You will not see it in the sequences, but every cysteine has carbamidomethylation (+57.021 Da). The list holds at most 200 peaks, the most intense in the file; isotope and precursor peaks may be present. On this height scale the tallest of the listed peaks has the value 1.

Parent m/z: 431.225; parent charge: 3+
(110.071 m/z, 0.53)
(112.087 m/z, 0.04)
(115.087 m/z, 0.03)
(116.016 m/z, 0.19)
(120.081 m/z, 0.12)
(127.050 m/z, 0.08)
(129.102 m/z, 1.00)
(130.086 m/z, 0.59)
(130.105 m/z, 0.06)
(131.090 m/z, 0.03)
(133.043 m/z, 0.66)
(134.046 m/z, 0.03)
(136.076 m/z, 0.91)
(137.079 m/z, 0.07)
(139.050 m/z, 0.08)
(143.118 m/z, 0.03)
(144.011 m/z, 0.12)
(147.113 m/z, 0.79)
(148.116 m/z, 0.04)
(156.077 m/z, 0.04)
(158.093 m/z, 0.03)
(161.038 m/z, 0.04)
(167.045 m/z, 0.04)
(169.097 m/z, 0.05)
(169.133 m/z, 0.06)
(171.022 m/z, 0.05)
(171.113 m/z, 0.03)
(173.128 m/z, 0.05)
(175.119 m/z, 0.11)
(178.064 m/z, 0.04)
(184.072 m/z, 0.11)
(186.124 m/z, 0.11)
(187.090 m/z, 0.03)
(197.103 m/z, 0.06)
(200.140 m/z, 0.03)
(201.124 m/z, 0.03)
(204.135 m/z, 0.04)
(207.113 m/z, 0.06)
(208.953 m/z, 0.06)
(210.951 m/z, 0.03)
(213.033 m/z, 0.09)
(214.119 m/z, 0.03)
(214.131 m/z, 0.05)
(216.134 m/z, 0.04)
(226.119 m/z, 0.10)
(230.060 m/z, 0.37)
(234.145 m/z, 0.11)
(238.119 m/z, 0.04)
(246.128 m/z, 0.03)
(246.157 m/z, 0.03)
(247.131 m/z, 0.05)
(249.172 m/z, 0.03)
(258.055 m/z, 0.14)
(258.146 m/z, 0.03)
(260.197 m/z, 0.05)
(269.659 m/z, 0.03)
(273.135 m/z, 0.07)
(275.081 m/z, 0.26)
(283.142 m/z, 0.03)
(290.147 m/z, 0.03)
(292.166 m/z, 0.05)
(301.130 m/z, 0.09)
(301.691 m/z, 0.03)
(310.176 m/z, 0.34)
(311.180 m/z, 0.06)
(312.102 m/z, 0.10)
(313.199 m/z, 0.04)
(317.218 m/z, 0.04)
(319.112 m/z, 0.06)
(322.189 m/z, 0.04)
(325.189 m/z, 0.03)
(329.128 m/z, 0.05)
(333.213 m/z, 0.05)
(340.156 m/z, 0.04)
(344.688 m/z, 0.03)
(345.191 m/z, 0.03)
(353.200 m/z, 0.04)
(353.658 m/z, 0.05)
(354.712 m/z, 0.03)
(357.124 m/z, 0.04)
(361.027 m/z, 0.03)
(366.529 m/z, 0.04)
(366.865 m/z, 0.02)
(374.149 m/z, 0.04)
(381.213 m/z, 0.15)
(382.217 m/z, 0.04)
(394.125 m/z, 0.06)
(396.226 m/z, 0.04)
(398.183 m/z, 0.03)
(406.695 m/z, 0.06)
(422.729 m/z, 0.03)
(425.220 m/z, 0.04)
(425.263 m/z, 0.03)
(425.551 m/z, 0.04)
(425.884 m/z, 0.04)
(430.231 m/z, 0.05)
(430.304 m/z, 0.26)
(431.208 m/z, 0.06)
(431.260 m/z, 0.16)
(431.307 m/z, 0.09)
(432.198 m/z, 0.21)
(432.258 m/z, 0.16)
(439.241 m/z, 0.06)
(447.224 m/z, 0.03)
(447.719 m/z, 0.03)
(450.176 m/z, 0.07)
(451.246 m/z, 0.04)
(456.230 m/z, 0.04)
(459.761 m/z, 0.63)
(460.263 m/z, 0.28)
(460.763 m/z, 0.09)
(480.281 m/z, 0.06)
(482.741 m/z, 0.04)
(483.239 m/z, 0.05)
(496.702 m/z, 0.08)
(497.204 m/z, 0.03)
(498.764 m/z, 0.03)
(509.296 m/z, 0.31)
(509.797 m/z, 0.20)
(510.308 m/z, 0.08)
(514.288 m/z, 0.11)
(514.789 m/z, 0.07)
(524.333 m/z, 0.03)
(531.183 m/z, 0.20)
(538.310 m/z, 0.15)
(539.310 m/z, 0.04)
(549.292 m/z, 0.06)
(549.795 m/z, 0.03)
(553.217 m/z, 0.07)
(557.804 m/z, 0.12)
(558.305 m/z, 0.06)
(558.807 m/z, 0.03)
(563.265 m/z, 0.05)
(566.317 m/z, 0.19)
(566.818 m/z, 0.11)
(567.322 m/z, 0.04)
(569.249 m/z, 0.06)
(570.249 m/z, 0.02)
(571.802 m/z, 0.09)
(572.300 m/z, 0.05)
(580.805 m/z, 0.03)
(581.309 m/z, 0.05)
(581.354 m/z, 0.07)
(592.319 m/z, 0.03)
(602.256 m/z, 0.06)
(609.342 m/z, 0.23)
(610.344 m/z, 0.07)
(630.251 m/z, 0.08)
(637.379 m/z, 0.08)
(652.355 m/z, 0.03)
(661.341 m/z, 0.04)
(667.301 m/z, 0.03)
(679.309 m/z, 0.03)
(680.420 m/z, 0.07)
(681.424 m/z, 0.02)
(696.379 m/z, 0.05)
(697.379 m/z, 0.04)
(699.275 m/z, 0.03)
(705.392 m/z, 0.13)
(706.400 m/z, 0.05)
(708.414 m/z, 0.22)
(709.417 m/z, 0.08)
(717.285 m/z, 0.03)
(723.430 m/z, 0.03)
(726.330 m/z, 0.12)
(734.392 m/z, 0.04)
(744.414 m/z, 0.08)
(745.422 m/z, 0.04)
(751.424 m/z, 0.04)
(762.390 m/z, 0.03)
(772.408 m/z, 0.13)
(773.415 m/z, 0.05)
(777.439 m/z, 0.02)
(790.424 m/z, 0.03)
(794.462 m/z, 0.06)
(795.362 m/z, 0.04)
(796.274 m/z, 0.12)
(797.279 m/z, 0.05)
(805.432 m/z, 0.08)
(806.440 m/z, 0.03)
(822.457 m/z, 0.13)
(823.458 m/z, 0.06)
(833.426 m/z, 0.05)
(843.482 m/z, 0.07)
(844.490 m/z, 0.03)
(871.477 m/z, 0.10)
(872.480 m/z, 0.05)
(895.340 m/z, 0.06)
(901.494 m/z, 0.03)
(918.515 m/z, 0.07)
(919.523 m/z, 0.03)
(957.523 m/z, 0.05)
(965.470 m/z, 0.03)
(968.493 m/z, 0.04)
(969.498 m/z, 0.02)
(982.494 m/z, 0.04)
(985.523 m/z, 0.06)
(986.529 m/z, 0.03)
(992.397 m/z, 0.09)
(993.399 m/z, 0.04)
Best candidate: CNVGRPQVAYK
How sure: very high, 99%
Modified residues: only the fixed ones
Calculated mass: 1290.6503 Da
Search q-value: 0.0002
Protein match: Elongation factor G (fusA, A0A857DG05)
Protein positions: 472-482
Taxon: Dehalobacter restrictus
Peak identities: 147.113 y1 +K | 310.176 y2 +Y | 381.213 y3 +A | 480.281 y4 +V | 705.392 y6 +PQ | 353.200 y6 2+ | 918.515 y8 +GR | 459.761 y8 2+ | 509.296 y9 2+ +V | 566.317 y10 2+ +N | 275.081 b2 +CN | 374.149 b3 +V | 406.695 b7 2+ | 456.230 b8 2+ +V | 982.494 b9 +A | 129.102 y1-H2O | 130.086 y1-NH3 | 292.166 y2-H2O | 344.688 y6-NH3 2+ | 901.494 y8-NH3 | 451.246 y8-NH3 2+ | 557.804 y10-NH3 2+ | 258.055 b2-NH3 | 357.124 b3-NH3 | 667.301 b6-NH3 | 795.362 b7-NH3 | 398.183 b7-NH3 2+ | 447.224 b8-H2O 2+ | 447.719 b8-NH3 2+ | 965.470 b9-NH3 | 482.741 b9-H2O 2+ | 483.239 b9-NH3 2+ | 133.043 a1 | 425.220 precursor-H2O 3+ | 143.118 internal VA-CO | 171.113 internal VA | 186.124 internal NV-CO | 214.119 internal NV | 214.131 internal GR | 226.119 internal PQ | 311.180 internal GRP | 313.199 internal VGR | 325.189 internal PQV | 382.217 internal RPQ | 396.226 internal PQVA | 439.241 internal GRPQ | 112.087 R-NH3 immonium | 136.076 Y immonium | 130.105 y1-H2O isotope | 131.090 y1-NH3 isotope | 134.046 a1 isotope | 137.079 Y immonium isotope | 148.116 y1 isotope | 345.191 y6-NH3 2+ isotope | 425.551 precursor-H2O 3+ isotope | 425.884 precursor-H2O 3+ 2nd isotope | 460.263 y8 2+ isotope | 460.763 y8 2+ 2nd isotope | 509.797 y9 2+ isotope | 558.305 y10-NH3 2+ isotope | 558.807 y10-NH3 2+ 2nd isotope | 566.818 y10 2+ isotope | 567.322 y10 2+ 2nd isotope | 706.400 y6 isotope | 919.523 y8 isotope

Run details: Digest: trypsin. Instrument and fragmentation method: Orbitrap Exploris 480, HCD.